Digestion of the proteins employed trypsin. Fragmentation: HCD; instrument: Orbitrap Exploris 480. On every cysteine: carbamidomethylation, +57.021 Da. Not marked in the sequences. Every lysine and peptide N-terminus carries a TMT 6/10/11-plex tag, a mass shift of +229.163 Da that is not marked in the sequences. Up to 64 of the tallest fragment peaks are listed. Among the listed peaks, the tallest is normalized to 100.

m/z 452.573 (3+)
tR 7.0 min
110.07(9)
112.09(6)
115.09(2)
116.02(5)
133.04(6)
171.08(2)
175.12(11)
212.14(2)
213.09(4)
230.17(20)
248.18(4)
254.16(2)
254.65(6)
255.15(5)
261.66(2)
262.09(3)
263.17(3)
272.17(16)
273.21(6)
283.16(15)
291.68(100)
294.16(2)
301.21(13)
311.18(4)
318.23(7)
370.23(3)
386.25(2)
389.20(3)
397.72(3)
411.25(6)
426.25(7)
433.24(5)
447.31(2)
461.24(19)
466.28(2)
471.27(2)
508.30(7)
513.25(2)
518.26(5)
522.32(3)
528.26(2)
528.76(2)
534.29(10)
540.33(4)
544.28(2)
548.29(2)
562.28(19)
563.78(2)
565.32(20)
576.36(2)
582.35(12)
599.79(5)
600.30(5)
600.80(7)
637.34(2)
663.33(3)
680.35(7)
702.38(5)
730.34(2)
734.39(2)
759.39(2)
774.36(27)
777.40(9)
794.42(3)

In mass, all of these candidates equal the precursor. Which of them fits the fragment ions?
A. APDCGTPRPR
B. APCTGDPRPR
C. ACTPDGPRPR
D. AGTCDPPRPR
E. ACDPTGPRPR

Answer: C (ACTPDGPRPR).

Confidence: 99%
Fragment annotation: 175.12 [y1] | 272.17 [y2] | 263.17 [y4 2+] | 582.35 [y5] | 291.68 [y5 2+] | 794.42 [y7] | 397.72 [y7 2+] | 528.26 [y9 2+] | 301.21 [b1] | 461.24 [b2] | 562.28 [b3] | 774.36 [b5] | 254.16 [y2-H2O] | 255.15 [y2-NH3] | 411.25 [y3-NH3] | 508.30 [y4-NH3] | 254.65 [y4-NH3 2+] | 565.32 [y5-NH3] | 283.16 [y5-NH3 2+] | 680.35 [y6-NH3] | 777.40 [y7-NH3] | 389.20 [y7-NH3 2+] | 544.28 [b3-H2O] | 273.21 [a1] | 433.24 [a2] | 534.29 [a3] | 213.09 [int. PD] | 262.09 [int. CT] | 311.18 [int. GPR] | 112.09 [imm. R-NH3] | 133.04 [imm. C(cam)] | 230.17 [intact tag]